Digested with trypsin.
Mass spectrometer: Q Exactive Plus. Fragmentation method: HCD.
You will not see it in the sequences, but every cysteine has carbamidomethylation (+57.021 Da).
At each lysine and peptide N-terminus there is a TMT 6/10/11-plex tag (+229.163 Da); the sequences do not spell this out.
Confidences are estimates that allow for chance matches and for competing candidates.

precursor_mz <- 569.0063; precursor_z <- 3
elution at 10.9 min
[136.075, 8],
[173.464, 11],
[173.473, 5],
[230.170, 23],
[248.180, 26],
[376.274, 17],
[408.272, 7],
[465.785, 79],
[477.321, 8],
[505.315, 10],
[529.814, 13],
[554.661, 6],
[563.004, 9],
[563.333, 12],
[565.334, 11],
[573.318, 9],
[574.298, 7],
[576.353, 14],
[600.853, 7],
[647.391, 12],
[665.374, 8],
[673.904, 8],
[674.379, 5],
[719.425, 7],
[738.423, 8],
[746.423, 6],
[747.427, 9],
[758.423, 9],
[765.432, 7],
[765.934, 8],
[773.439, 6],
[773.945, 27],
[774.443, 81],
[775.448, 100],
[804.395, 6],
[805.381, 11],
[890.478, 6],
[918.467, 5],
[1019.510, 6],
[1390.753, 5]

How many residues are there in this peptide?
Residue count: 9.

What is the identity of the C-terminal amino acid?
K, that is, lysine.

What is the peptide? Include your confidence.
1) EKVDQAAEK, 99%

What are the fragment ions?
{"230.17": "tag ion", "376.27": "y1+", "408.27": "b3++", "465.79": "b4++", "505.32": "y2+", "529.81": "b5++", "563.00": "precursor-H2O+++", "563.33": "precursor-NH3+++", "565.33": "b6++", "576.35": "y3+", "600.85": "b7++", "647.39": "y4+", "665.37": "b8++", "673.90": "y8++", "758.42": "y5-NH3+", "775.45": "y5+", "890.48": "y6+"}

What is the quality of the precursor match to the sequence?
The calculated value is m/z 569.0082, and the resulting error is -3.3 ppm.

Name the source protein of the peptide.
non-specific serine/threonine protein kinase (CTHT_0023200, G0S4Q9, Chaetomium thermophilum), residues 164 to 172.

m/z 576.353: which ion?
The m/z 576.353 peak is y3+, meaning the last 3 residues (AEK), charge 1+.